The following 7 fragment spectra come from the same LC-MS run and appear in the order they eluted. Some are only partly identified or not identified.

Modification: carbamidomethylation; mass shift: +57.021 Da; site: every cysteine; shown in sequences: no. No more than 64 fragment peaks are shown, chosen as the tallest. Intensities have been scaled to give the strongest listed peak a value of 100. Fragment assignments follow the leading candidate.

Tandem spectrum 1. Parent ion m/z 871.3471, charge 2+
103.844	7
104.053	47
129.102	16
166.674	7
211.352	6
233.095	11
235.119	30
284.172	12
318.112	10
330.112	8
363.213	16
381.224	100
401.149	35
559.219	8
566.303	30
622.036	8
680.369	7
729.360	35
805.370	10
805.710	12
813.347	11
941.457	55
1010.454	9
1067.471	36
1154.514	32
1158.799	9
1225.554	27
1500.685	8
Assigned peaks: 381.224 (y3) | 941.457 (y8) | 104.053 (M immonium) | 729.360 (y6) | 401.149 (b4-H2O) | 1154.514 (y11-H3PO4) | 566.303 (y5) | 235.119 (int PH) | 1225.554 (y12-H3PO4) | 129.102 (y1-H2O) | 363.213 (y3-H2O) | 284.172 (y2) | 233.095 (int MT) | 318.112 (b3) | 559.219 (b6-H2O)
Candidates:
1. ADMTASGS(+79.97)PDYGQPHK - 0.85
2. ADMTAS(+79.97)GSPDYGQPHK - 0.15
The doubt is over which residue is modified.
Backbone bonds with an ion: 6 of 15
Taxon: Homo sapiens

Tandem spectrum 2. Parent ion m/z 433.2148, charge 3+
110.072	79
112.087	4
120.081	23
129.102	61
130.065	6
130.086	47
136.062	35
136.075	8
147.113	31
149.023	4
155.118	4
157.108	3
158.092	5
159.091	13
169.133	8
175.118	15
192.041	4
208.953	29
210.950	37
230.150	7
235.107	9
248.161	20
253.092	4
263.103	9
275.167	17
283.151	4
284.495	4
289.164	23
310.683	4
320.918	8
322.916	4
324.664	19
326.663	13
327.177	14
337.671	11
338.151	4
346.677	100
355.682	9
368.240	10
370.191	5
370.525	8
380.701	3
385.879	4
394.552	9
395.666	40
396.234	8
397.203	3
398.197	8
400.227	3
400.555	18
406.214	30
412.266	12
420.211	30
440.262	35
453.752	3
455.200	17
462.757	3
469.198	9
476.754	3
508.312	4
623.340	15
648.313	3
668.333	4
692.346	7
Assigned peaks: 346.677 (b6-H3PO4^2) | 110.072 (H immonium) | 129.102 (y1-H2O) | 130.086 (y1-NH3) | 395.666 (b6^2) | 440.262 (b4-H3PO4) | 147.113 (y1) | 420.211 (b7-H3PO4^2) | 120.081 (F immonium) | 289.164 (b5-H3PO4^2) | 248.161 (y2) | 400.555 (prec-H3PO4^3) | 623.340 (y5) | 327.177 (b3-H3PO4) | 469.198 (b7^2) | 235.107 (int DF-CO) | 263.103 (int DF) | 692.346 (b6-H3PO4) | 230.150 (y2-H2O) | 112.087 (R-NH3 immonium) | 338.151 (b5^2) | 508.312 (y4) | 253.092 (int HD) | 380.701 (y6^2) | 476.754 (b8-H3PO4^2)
Candidates:
1. RTS(+79.97)IHDFLTK - 0.50
2. RT(+79.97)SIHDFLTK - 0.45
The doubt is over which residue is modified.
Taxon: Homo sapiens

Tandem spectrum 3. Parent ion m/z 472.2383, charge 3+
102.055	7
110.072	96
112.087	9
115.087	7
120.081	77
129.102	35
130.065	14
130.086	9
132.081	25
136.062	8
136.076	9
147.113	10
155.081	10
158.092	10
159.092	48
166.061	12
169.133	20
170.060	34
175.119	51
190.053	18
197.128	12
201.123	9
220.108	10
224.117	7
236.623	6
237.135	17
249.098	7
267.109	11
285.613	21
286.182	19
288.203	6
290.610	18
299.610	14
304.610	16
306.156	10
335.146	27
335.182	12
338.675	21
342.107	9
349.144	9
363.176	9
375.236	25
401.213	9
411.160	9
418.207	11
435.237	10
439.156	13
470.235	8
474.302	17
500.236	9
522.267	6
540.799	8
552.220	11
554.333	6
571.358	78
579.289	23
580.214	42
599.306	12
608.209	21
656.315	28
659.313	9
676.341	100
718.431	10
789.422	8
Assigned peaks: 110.072 (H immonium) | 571.358 (y5) | 120.081 (F immonium) | 175.119 (y1) | 375.236 (y3) | 286.182 (y5^2) | 237.135 (b2) | 474.302 (y4) | 599.306 (b6-H3PO4) | 718.431 (y6) | 158.092 (y1-NH3) | 306.156 (b3-H3PO4) | 349.144 (b6^2) | 112.087 (R-NH3 immonium) | 540.799 (y10-H3PO4^2) | 554.333 (y5-NH3) | 288.203 (y2)
Candidates:
1. VHS(+79.97)VGHFPVSIR - 0.99
Backbone bonds with an ion: 7 of 11
Taxon: Homo sapiens

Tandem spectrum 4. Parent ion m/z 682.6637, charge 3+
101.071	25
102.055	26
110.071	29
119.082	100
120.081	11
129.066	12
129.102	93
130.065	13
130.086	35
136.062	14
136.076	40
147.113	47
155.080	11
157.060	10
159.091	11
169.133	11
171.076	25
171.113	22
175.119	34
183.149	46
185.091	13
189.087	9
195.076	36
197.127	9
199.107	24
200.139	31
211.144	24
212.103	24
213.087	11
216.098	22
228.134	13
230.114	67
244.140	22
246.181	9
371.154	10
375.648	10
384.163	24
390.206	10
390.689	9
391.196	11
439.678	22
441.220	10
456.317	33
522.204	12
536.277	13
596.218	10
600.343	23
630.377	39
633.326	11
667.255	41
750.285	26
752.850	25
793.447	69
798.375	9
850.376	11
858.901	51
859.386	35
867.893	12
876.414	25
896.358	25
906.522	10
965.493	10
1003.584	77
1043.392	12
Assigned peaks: 129.102 (y1-H2O) | 1003.584 (y9) | 793.447 (y7) | 230.114 (int GAT) | 147.113 (y1) | 667.255 (b6) | 136.076 (Y immonium) | 630.377 (y6) | 130.086 (y1-NH3) | 456.317 (y4) | 750.285 (b7-H2O) | 101.071 (Q immonium) | 896.358 (b8) | 212.103 (int GAT-H2O) | 244.140 (b2) | 439.678 (b8-H2O^2) | 522.204 (b9^2) | 1043.392 (b9) | 375.648 (b7-H2O^2) | 596.218 (b5) | 441.220 (b4-H3PO4) | 906.522 (y8) | 246.181 (y2) | 798.375 (b8-H3PO4)
Candidates:
1. RSS(+79.97)QGATQM(+15.99)PLYSSPIVK - 0.85
2. RS(+79.97)SQGATQM(+15.99)PLYSSPIVK - 0.10
The doubt is over which residue is modified.
Backbone bonds with an ion: 11 of 17
Taxon: Homo sapiens

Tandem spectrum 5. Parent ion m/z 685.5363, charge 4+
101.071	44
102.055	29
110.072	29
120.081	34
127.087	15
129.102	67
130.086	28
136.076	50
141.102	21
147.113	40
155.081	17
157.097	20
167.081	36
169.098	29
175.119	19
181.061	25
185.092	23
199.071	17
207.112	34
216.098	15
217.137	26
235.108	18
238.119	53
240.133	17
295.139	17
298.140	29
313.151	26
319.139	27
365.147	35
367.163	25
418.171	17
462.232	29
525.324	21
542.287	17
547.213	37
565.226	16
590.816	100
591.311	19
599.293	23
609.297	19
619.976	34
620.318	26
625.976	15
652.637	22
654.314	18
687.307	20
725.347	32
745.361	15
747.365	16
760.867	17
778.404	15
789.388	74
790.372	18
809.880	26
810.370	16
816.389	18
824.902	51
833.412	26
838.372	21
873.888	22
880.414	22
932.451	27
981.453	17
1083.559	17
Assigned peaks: 789.388 (y13-H3PO4^2) | 129.102 (y1-H2O) | 824.902 (y14-H3PO4^2) | 136.076 (Y immonium) | 101.071 (Q immonium) | 147.113 (y1) | 725.347 (y11-H3PO4^2) | 110.072 (H immonium) | 298.140 (int PAE) | 102.055 (a1) | 462.232 (y3) | 130.086 (y1-NH3) | 932.451 (y16-H3PO4^2) | 833.412 (y6) | 313.151 (int PSQ) | 599.293 (y4) | 873.888 (y14^2) | 838.372 (y13^2) | 816.389 (y6-NH3) | 199.071 (b2-H2O) | 295.139 (int PSQ-H2O) | 981.453 (y16^2) | 760.867 (y12-H3PO4^2)
Candidates:
1. ESS(+79.97)PAEPSQAGAYDRLS(+79.97)PHHWEK - 0.55
2. ES(+79.97)SPAEPSQAGAYDRLS(+79.97)PHHWEK - 0.30
The doubt is over which residue is modified.
Taxon: Homo sapiens

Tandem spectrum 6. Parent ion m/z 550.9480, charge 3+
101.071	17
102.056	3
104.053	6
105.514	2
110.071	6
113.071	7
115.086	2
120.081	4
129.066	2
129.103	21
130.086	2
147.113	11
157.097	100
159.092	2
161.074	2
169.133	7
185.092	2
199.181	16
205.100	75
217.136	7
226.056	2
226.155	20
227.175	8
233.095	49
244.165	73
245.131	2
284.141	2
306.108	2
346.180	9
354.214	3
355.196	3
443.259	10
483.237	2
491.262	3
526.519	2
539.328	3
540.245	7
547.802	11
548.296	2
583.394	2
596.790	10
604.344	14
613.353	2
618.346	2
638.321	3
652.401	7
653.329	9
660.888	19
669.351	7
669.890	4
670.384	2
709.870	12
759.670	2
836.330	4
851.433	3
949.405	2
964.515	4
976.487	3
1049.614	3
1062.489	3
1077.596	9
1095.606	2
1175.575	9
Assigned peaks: 205.100 (a2) | 244.165 (y2) | 233.095 (b2) | 129.103 (y1-H2O) | 226.155 (y2-H2O) | 660.888 (y12-H3PO4^2) | 101.071 (Q immonium) | 199.181 (int LL-CO) | 604.344 (y11-H3PO4^2) | 709.870 (y12^2) | 147.113 (y1) | 547.802 (y10-H3PO4^2) | 443.259 (y4) | 596.790 (y10^2) | 346.180 (b3) | 653.329 (y11^2) | 227.175 (int LL) | 217.136 (int ML-CO) | 669.351 (y6) | 540.245 (y9^2) | 104.053 (M immonium) | 354.214 (y3-H2O) | 491.262 (y9-H3PO4^2) | 1062.489 (b9-NH3) | 355.196 (y3-NH3) | 102.056 (E immonium) | 130.086 (y1-NH3) | 245.131 (int ML) | 483.237 (b8-NH3^2)
Candidates:
1. TMLLLSRS(+79.97)PEAQPK - 0.75
2. TMLLLS(+79.97)RSPEAQPK - 0.20
The doubt is over which residue is modified.
Taxon: Homo sapiens

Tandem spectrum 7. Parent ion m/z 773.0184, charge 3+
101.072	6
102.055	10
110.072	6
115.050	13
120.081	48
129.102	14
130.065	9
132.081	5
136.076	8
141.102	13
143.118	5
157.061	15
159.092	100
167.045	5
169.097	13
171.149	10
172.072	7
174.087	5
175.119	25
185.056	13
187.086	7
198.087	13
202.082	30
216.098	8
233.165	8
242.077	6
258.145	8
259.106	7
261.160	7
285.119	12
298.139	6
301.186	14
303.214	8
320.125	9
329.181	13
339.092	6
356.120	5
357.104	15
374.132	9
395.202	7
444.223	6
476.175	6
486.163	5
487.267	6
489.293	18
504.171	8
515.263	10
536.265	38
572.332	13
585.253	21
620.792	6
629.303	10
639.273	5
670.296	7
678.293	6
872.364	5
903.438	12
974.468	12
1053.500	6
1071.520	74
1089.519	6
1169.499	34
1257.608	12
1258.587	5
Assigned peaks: 159.092 (W immonium) | 1071.520 (y9-H3PO4) | 120.081 (F immonium) | 536.265 (y9-H3PO4^2) | 1169.499 (y9) | 202.082 (b2) | 175.119 (y1) | 585.253 (y9^2) | 489.293 (y3) | 357.104 (b4-NH3) | 572.332 (y4-H3PO4) | 185.056 (b2-NH3) | 141.102 (int PA-CO) | 329.181 (int LASG) | 198.087 (int ASG-H2O) | 169.097 (int PA) | 1257.608 (y10-H3PO4) | 903.438 (y7-H3PO4) | 974.468 (y8-H3PO4) | 102.055 (E immonium) | 629.303 (y10-H3PO4^2) | 320.125 (int GDF) | 374.132 (b4) | 233.165 (int FL-CO) | 216.098 (int ASG) | 258.145 (int SGL) | 303.214 (y2) | 504.171 (b5-NH3) | 261.160 (int FL) | 259.106 (b3) | 172.072 (int NG) | 444.223 (int SGLW) | 298.139 (int PAE) | 678.293 (y10^2) | 242.077 (b3-NH3) | 356.120 (b4-H2O) | 872.364 (y6) | 174.087 (a2)
Candidates:
1. SNGDFLASGLWPAESDT(+79.97)WKR - 0.95
Backbone bonds with an ion: 9 of 19
Taxon: Homo sapiens

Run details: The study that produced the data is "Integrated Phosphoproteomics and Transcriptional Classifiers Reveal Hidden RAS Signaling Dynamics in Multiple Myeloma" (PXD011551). Sample origin: Homo sapiens. Sample details: health: multiple myeloma; strain: AMO-1; extract: phosphopeptide enrichment (Fe3+-IMAC). Enzyme used for proteolysis: trypsin. These are HCD spectra acquired on Q Exactive Plus.